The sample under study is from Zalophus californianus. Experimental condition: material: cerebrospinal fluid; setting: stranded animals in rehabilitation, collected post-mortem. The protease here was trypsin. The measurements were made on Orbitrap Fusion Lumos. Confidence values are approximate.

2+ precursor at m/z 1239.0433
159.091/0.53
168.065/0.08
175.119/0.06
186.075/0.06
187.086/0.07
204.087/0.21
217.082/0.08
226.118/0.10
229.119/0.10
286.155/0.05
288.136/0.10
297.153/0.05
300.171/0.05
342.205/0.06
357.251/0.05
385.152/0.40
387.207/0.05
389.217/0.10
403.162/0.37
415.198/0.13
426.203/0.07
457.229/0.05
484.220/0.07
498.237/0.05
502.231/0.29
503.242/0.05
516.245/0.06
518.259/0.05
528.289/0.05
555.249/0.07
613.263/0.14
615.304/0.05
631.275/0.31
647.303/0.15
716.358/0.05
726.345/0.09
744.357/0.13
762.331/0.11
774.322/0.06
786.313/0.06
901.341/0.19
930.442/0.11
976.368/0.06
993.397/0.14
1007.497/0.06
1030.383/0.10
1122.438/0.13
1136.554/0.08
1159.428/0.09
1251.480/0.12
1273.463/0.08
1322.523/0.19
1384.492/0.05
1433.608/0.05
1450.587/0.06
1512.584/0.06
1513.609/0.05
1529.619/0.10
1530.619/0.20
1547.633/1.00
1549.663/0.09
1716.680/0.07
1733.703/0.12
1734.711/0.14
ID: DTWVELWPQAEECQDEENQK
Chance of being right: 0.90
Elemental formula: C106H153N27O40S; Share of listed intensity explained: 76%; Backbone bonds with an ion: 15 of 19; Protein's organism: Zalophus californianus; Observed mass: 2476.072 Da
Peak labels: 159.09 = W immonium | 217.08 = b2 | 226.12 = internal-PQ | 229.12 = internal-VE | 286.16 = internal-WV | 288.14 = internal-TW | 300.17 = internal-LW | 342.21 = internal-VEL | 385.15 = b3-18 | 387.21 = internal-TWV | 389.22 = y3 | 403.16 = b3 | 415.20 = internal-WVE | 426.20 = internal-PQAE | 484.22 = b4-18 | 502.23 = b4 | 516.25 = internal-TWVE | 518.26 = y4 | 613.26 = b5-18 | 631.28 = b5 | 647.30 = y5 | 726.35 = b6-18 | 744.36 = b6 | 762.33 = y6 | 774.32 = y13^2+ | 930.44 = b7 | 976.37 = y8-17 | 993.40 = y8 | 1122.44 = y9 | 1251.48 = y10 | 1322.52 = y11 | 1450.59 = y12 | 1529.62 = y13-18 | 1530.62 = y13-17 | 1547.63 = y13 | 1716.68 = y14-17 | 1733.70 = y14 | 1734.71 = y14 M+1